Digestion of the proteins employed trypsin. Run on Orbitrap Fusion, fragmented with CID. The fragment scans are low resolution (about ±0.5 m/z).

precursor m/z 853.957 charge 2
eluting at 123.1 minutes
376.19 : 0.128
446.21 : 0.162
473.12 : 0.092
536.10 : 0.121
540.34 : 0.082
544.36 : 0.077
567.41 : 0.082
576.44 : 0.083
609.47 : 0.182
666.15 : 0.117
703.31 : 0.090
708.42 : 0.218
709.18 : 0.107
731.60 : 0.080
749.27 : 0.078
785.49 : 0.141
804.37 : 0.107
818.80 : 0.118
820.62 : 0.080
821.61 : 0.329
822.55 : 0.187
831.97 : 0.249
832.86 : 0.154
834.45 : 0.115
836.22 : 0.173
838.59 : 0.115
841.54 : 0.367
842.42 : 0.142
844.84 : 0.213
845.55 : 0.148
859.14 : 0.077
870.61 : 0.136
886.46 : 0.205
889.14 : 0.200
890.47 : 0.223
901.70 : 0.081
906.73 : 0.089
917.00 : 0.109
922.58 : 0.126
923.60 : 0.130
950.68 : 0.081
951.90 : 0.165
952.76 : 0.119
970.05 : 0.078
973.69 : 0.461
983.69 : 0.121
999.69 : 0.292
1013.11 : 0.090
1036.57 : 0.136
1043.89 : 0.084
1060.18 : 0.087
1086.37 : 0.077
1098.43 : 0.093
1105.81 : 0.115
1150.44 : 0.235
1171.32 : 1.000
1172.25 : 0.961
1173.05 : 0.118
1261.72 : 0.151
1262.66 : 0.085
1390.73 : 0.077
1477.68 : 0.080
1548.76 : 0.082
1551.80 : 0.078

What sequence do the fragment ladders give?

From precursor m/z 853.957 and charge 2+, the neutral mass comes to 1705.899 Da.

The y series is read from the C-terminus and starts from water plus a proton (19.018):
y? 785.49: +766.47 = residues not identified by this step
y? 886.46: +100.97 = T
y? 999.69: +113.23 = L/I
y? 1098.43: +98.74 = V
y? 1261.72: +163.29 = Y
y? 1390.73: +129.01 = E
Last y -> MH+ (whole peptide): 316.18 = S with the terminal +229.16

b series, reading in from the N-terminus, initial value a proton (1.007):
b2 446.21: +445.20 = a gap that could be D + T, or E + S, after taking off the terminal +229.16
b3 609.47: +163.26 = Y
b4 708.42: +98.95 = V
b5 821.61: +113.19 = L/I
b6 922.58: +100.97 = T
b7 1036.57: +113.99 = N
b8 1150.44: +113.87 = N
Delta (MH+ - H2O - last b): 538.46 = residues not identified by this step

What the steps support is (+229.16)-SEYVLTNN{538.46}; they leave the rest open. Any L could be I.

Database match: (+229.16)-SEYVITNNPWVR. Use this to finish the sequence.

Gap 538.46 -> PWVR (538.302)
The whole peptide comes to 1705.899 Da, against 1705.899 measured.

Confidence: near certain, 99%
Assignments:
| m/z | ion |
|---|---|
| 446.21 | b2 |
| 540.34 | y4-17 |
| 609.47 | b3 |
| 708.42 | b4 |
| 785.49 | y6 |
| 821.61 | b5 |
| 822.55 | b5 13C |
| 844.84 | precursor-18^2 |
| 886.46 | y7 |
| 922.58 | b6 |
| 999.69 | y8 |
| 1036.57 | b7 |
| 1098.43 | y9 |
| 1150.44 | b8 |
| 1261.72 | y10 |
| 1262.66 | y10 13C |
| 1390.73 | y11 |